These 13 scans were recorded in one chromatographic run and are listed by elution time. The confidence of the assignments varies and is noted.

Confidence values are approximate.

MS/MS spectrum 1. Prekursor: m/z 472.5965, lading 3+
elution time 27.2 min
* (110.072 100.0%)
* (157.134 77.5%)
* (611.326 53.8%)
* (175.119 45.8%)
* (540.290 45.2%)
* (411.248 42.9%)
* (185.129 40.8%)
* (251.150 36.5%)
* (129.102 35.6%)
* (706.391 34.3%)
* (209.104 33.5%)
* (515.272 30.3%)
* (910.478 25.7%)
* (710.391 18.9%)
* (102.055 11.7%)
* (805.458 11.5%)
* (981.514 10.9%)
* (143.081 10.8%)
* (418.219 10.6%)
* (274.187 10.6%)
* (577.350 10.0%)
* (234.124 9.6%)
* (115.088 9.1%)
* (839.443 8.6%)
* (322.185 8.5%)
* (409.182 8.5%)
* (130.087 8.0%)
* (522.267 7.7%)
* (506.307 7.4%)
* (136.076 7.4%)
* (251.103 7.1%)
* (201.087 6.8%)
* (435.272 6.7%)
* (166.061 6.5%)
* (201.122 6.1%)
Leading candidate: ALLHAAEVAEHVR, firm, 99%
What each peak is: 102.055 is immonium E, 110.072 is immonium H, 115.088 is internal-AA-CO, 143.081 is internal-AA, 157.134 is a2, 175.119 is y1, 185.129 is b2, 201.087 is internal-AE, 209.104 is internal-HA, 251.150 is internal-LH, 274.187 is y2, 322.185 is internal-LHA, 409.182 is internal-HAAE, 411.248 is y3, 435.272 is b4, 506.307 is b5, 540.290 is y4, 577.350 is b6, 611.326 is y5, 706.391 is b7, 710.391 is y6, 805.458 is b8, 839.443 is y7, 910.478 is y8, 981.514 is y9

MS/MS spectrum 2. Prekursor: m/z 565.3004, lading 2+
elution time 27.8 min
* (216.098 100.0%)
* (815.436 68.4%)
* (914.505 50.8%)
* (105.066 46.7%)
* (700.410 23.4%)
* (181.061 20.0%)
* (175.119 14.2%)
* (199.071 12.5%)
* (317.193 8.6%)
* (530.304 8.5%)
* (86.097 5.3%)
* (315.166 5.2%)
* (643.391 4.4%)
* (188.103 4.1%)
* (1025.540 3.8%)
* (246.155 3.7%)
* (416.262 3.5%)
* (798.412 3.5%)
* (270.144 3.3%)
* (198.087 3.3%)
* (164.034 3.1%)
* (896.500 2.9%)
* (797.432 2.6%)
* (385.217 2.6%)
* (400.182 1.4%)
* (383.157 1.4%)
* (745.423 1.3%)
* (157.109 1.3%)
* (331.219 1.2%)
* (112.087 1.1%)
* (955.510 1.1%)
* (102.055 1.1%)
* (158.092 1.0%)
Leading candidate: TNVC(cam)ARVPGR, good, 90%
What each peak is: 112.087 is immonium R-NH3, 157.109 is y1-H2O, 158.092 is y1-NH3, 175.119 is y1, 188.103 is a2, 198.087 is b2-H2O, 199.071 is b2-NH3, 216.098 is b2, 315.166 is b3, 815.436 is y7, 914.505 is y8

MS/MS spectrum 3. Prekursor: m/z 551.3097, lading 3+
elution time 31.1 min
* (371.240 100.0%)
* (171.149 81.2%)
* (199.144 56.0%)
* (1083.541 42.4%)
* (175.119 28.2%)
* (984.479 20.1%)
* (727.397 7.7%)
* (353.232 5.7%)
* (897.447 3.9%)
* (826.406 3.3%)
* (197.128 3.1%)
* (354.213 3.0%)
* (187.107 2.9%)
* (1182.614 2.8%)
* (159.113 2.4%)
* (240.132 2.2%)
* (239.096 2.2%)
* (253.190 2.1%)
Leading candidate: VVVSAGGTREPIDPVR, tentative, 60%
What each peak is: 159.113 is internal-VS-CO, 171.149 is a2, 175.119 is y1, 187.107 is internal-VS, 197.128 is internal-PV, 199.144 is b2, 353.232 is y3-H2O, 354.213 is y3-NH3, 371.240 is y3, 727.397 is y14^2

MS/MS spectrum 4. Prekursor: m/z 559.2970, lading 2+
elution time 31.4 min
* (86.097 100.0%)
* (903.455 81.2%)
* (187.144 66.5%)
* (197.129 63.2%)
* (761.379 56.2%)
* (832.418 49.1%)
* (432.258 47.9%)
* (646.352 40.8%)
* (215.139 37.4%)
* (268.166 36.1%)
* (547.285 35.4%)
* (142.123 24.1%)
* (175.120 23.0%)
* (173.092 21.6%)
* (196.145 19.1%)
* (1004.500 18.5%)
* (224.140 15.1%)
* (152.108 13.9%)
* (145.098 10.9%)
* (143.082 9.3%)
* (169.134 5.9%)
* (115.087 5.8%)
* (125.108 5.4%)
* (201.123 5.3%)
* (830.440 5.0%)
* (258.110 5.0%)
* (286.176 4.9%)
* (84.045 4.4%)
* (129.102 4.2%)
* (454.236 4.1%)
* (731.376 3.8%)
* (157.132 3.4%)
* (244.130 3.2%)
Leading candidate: LTAADVDGTVR, firm, 99%
What each peak is: 86.097 is immonium L/I, 115.087 is internal-AA-CO, 143.082 is internal-AA, 145.098 is internal-TA-CO, 173.092 is internal-TA, 175.120 is y1, 187.144 is a2, 197.129 is b2-H2O, 201.123 is internal-TV, 215.139 is b2, 244.130 is internal-TAA, 258.110 is internal-AAD, 268.166 is b3-H2O, 286.176 is b3, 432.258 is y4, 547.285 is y5, 646.352 is y6, 761.379 is y7, 832.418 is y8, 903.455 is y9, 1004.500 is y10

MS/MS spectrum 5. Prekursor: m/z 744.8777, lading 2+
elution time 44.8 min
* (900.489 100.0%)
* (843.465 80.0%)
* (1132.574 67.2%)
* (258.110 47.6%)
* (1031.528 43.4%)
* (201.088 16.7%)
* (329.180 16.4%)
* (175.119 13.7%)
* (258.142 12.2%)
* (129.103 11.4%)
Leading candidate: AEGVTMGPLASTAQR, firm, 99%
What each peak is: 175.119 is y1, 201.088 is b2, 258.110 is b3, 258.142 is internal-GVT, 843.465 is y8, 900.489 is y9, 1031.528 is y10, 1132.574 is y11

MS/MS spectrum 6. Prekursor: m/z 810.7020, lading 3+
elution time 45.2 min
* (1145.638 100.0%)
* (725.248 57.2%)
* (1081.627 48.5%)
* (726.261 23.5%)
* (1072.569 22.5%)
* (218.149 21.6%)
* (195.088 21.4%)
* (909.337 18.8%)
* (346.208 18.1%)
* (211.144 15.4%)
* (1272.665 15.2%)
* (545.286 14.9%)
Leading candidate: GHNEGDDPSM(ox)TQPLM(ox)TDLIQAK, good, 90%
What each peak is: 195.088 is b2, 211.144 is internal-PL, 218.149 is y2, 346.208 is y3, 725.248 is b7, 909.337 is b9, 1081.627 is y10-CH4SO, 1145.638 is y10

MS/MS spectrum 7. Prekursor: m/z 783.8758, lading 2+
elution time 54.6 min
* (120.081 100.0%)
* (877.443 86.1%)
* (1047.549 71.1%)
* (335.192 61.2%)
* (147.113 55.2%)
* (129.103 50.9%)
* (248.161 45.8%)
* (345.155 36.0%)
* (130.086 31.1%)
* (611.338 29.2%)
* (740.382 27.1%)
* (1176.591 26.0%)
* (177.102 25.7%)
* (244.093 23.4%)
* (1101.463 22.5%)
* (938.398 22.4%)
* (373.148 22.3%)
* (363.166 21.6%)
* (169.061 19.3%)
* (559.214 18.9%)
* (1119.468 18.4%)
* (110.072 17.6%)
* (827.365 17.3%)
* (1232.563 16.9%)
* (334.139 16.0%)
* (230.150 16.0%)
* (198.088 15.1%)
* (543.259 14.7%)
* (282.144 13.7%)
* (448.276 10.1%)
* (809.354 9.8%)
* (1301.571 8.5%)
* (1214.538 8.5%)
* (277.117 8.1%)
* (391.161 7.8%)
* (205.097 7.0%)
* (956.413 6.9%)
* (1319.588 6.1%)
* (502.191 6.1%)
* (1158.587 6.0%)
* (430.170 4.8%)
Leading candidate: EGGFEGIHEYLSTK, firm, 99%
What each peak is: 110.072 is immonium H, 120.081 is immonium F, 129.103 is y1-H2O, 130.086 is y1-NH3, 147.113 is y1, 169.061 is b2-H2O, 177.102 is internal-GF-CO, 205.097 is internal-GF, 230.150 is y2-H2O, 244.093 is b3, 248.161 is y2, 277.117 is internal-FE, 334.139 is internal-GFE, 335.192 is y3, 363.166 is a4, 373.148 is b4-H2O, 391.161 is b4, 430.170 is internal-HEY, 448.276 is y4, 502.191 is b5-H2O, 543.259 is internal-IHEY, 559.214 is b6-H2O, 611.338 is y5, 740.382 is y6, 809.354 is b8-H2O, 827.365 is b8, 877.443 is y7, 938.398 is b9-H2O, 956.413 is b9, 1047.549 is y9, 1101.463 is b10-H2O, 1119.468 is b10, 1158.587 is y10-H2O, 1176.591 is y10, 1214.538 is b11-H2O, 1232.563 is b11, 1301.571 is b12-H2O, 1319.588 is b12

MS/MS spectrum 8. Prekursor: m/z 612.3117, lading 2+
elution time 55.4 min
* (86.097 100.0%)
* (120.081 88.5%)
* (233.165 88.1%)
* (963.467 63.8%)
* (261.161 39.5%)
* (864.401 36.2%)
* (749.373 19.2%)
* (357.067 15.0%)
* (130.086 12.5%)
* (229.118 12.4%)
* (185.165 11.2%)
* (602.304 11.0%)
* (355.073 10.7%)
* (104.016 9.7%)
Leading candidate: IFVDFNQANR, good, 90%
What each peak is: 86.097 is immonium L/I, 120.081 is immonium F, 233.165 is a2, 261.161 is b2, 602.304 is y5, 749.373 is y6, 864.401 is y7, 963.467 is y8

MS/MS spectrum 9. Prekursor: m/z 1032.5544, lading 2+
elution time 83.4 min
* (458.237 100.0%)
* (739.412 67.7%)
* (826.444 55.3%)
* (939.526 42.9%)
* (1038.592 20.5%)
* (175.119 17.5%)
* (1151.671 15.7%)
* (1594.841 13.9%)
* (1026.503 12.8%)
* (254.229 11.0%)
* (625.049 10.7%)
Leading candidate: AVLGEGEEQLVLSPAIPADR, good, 90%
What each peak is: 175.119 is y1, 458.237 is y4, 739.412 is y7, 826.444 is y8, 939.526 is y9, 1026.503 is b10, 1038.592 is y10, 1151.671 is y11, 1594.841 is y15

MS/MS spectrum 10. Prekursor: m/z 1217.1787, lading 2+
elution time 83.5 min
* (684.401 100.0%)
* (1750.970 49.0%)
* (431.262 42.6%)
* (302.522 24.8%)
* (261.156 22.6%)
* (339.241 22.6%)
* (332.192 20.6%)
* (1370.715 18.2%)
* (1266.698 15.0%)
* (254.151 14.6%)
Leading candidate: VAIEAPLKQIAMNAGLEPGVVANK, tentative, 60%
What each peak is: 254.151 is internal-PGV, 261.156 is y2, 332.192 is y3, 339.241 is internal-PLK, 431.262 is y4, 684.401 is y7, 1370.715 is y14

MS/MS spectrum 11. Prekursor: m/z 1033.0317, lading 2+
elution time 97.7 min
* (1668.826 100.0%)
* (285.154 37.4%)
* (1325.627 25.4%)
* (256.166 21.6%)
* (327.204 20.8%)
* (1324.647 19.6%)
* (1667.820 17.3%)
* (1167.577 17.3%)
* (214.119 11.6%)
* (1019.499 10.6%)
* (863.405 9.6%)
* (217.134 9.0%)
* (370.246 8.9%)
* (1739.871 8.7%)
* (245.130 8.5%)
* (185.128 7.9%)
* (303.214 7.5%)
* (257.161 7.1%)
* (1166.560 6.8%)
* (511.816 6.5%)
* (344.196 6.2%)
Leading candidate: IAAAAPFVSAFGVATEC(cam)GIGR, good, 90%
What each peak is: 185.128 is b2, 214.119 is internal-AAA, 256.166 is b3, 285.154 is internal-AAAA, 327.204 is b4, 344.196 is internal-PFV, 863.405 is y8, 1019.499 is y10, 1166.560 is y11, 1324.647 is y13, 1667.820 is y16

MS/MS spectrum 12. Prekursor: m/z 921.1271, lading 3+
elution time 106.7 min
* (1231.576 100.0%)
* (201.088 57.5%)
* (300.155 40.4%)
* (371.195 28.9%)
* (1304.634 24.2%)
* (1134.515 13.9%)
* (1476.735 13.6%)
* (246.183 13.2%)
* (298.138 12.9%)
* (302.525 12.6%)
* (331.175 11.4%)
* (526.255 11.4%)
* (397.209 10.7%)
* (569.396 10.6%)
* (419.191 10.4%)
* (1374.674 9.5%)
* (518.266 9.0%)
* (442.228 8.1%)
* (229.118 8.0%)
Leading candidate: AEVAFAPAEVETATADDFENNPLLVK, good, 90%
What each peak is: 201.088 is b2, 229.118 is internal-EV, 246.183 is y2, 300.155 is b3, 371.195 is b4, 397.209 is internal-PAEV, 518.266 is b5, 526.255 is internal-PAEVE, 569.396 is y5, 1374.674 is y12

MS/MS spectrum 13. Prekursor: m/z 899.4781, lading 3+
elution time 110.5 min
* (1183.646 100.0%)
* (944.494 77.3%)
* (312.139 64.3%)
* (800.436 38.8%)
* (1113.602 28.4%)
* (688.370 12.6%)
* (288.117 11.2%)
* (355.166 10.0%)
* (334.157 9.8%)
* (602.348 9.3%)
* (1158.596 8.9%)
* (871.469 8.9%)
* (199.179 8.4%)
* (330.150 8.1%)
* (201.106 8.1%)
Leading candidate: YPGQALAVAIEPMTAPADALNSGLGIR, tentative, 60%
What each peak is: 312.139 is internal-PMT-H2O, 330.150 is internal-PMT, 800.436 is b8, 871.469 is b9, 1113.602 is b11, 1183.646 is y12

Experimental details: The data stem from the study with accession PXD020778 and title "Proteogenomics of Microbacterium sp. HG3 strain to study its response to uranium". Organism(s): Microbacterium sp. Enzyme used for proteolysis: trypsin. MS/MS acquired on Q Exactive HF.